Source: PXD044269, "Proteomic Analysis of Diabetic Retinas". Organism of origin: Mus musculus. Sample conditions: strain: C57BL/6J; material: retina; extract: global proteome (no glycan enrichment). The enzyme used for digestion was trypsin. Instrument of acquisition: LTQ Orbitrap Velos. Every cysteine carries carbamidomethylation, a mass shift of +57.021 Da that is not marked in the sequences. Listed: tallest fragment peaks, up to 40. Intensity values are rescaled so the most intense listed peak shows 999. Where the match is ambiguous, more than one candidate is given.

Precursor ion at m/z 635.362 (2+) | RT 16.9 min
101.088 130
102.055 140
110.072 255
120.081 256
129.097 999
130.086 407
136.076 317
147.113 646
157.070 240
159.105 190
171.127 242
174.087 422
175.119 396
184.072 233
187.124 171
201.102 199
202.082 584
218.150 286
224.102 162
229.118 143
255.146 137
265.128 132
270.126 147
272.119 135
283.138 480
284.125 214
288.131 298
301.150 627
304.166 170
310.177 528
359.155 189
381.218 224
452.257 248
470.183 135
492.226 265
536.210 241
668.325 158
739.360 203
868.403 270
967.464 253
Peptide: KPGSVVAAAAAEAK
How sure: toss-up
Fragment annotation: E immonium (102.055), y1-NH3 (130.086), y1 (147.113), y2 (218.150), b5-NH3 (452.257)